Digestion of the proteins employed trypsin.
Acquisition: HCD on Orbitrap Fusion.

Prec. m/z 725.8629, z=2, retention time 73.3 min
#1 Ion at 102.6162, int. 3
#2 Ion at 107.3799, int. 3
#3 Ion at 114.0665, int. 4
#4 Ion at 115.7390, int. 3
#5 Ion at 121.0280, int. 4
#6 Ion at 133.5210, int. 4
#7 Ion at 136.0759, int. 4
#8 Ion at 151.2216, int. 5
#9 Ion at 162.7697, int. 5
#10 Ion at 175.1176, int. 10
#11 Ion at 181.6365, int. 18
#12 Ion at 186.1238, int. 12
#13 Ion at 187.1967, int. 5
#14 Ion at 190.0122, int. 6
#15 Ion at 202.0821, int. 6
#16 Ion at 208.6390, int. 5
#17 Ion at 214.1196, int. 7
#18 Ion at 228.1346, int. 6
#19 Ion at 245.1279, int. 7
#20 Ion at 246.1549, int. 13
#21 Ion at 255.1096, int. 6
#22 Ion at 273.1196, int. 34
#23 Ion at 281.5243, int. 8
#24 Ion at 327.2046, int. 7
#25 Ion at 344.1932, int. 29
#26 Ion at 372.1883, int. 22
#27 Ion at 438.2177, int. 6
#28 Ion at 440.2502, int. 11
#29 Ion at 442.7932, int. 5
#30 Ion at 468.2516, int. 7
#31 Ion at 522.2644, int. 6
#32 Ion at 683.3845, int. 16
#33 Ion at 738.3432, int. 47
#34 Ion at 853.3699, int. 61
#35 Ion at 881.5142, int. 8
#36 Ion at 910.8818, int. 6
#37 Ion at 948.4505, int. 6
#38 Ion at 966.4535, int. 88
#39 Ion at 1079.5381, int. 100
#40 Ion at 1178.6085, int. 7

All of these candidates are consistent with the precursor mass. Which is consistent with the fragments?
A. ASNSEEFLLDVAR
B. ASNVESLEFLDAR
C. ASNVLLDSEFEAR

Final answer: C, ASNVLLDSEFEAR. b and y ions matched: 4 for A, 6 for B and 10 for C.

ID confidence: firm, 99%
Labelled peaks:
175.12,y1
186.12,internal NV-CO
202.08,internal SN
214.12,internal NV
245.13,a3
246.15,y2
255.11,b3-H2O
273.12,b3
327.20,internal NVL
344.19,a4
372.19,b4
522.26,y4
738.34,y6
853.37,y7
948.45,y8-H2O
966.45,y8
1079.54,y9
1178.61,y10